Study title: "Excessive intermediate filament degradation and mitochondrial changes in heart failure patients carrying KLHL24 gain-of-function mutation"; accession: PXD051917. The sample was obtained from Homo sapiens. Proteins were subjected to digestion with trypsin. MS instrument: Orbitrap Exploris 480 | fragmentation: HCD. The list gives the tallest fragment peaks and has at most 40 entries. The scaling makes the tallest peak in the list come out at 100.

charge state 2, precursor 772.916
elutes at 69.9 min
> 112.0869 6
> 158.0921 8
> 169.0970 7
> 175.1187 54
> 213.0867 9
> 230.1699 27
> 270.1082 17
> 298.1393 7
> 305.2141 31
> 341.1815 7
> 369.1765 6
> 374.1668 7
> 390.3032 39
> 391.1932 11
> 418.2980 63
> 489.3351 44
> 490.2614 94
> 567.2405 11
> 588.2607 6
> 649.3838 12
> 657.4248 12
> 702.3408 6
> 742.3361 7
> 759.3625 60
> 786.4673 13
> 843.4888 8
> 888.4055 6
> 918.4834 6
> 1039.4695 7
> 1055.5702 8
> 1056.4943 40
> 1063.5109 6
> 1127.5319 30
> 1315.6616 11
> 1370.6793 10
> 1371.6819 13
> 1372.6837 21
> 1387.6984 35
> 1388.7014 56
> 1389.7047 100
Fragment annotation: 175.12 y1, 391.19 y3, 490.26 y4, 702.34 y6, 759.36 y7, 888.41 y8, 1056.49 y10, 1127.53 y11, 418.30 b1, 489.34 b2, 657.42 b4, 786.47 b5, 843.49 b6, 1055.57 b8, 158.09 y1-NH3, 374.17 y3-NH3, 588.26 y5-NH3, 742.34 y7-NH3, 1039.47 y10-NH3, 390.30 a1, 169.10 int AP, 213.09 int PD, 270.11 int GPD, 298.14 int PAE, 369.18 int APAE, 567.24 int PAEGPD, 112.09 imm. R-NH3, 305.21 intact tag
Proposed sequence: (+304.21)-IAPAEGPDVSER
Confidence: 99%
Molecular formula: C60[13C]7H110N16[15N]2O23
Intensity explained: 67%
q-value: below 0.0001
Protein's organism: Homo sapiens
Neutral mass: 1543.817 Da